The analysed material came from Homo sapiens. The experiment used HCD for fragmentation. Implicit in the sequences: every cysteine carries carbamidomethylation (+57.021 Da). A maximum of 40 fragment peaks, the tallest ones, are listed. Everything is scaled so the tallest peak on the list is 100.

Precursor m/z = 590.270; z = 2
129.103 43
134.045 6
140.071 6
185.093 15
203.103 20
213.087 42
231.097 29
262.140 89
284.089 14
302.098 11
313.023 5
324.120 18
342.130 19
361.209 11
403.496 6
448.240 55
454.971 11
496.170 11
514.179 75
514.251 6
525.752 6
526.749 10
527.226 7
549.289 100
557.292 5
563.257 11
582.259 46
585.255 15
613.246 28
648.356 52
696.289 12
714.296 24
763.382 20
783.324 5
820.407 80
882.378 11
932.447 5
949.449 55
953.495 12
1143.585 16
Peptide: ETEGDVTSVKD
Confidence: very strong
Alternatives: n/a
Modifications: none; Explained intensity: 73%; Cleavages seen: 10 of 10; Protein match: T-complex protein 1 subunit theta (CCT8, P50990); Position in protein: 226-236; Neutral mass: 1178.525 Da; Order not fixed by the main ion series: none
Peak identities: 134.045 [y1], 203.103 [a2], 213.087 [b2-H2O], 231.097 [b2], 262.140 [y2], 284.089 [int(EGD-H2O)], 302.098 [int(EGD)], 342.130 [b3-H2O], 361.209 [y3], 448.240 [y4], 514.179 [b5-H2O], 525.752 [y10++], 549.289 [y5], 613.246 [b6-H2O], 648.356 [y6], 714.296 [b7-H2O], 763.382 [y7], 820.407 [y8], 949.449 [y9]